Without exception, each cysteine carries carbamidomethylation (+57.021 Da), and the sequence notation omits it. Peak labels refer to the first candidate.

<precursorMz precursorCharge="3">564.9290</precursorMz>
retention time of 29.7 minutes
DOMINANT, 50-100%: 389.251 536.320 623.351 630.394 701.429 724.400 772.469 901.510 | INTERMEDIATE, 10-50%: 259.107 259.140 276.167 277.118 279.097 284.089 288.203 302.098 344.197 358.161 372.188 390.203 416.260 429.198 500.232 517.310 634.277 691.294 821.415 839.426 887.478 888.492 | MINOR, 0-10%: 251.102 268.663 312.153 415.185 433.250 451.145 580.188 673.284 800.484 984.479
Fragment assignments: 276.167 -> y2, 389.251 -> y3, 536.320 -> y4, 268.663 -> y4^2, 623.351 -> y5, 724.400 -> y6, 839.426 -> y7, 277.118 -> b2, 390.203 -> b3, 691.294 -> b6, 259.140 -> y2-17, 821.415 -> y7-18, 984.479 -> y8-18, 259.107 -> b2-18, 372.188 -> b3-18, 673.284 -> b6-18, 251.102 -> internal-DY-28, 279.097 -> internal-DY, 284.089 -> internal-EGD-18, 302.098 -> internal-EGD, 415.185 -> internal-IEGD, 451.145 -> internal-GDYD
ID: EFIEGDYDTSFLTR 0.99
Calculated monoisotopic mass: 1691.7679 Da
Mass error: -1.6 ppm
Explained intensity: 58%
Cleavages seen: 9 of 13
Cleavage: one end was not made by the enzyme
Residues whose order the peaks leave open: E1-F2, E4-D6, T13-R14

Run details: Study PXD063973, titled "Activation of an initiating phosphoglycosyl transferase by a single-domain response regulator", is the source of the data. The sample is from Myxococcus xanthus DK 1622. The sample: strain: DK1622 background; material: cells. The digesting enzyme was trypsin. Instrument and fragmentation method: Orbitrap Exploris 480, HCD.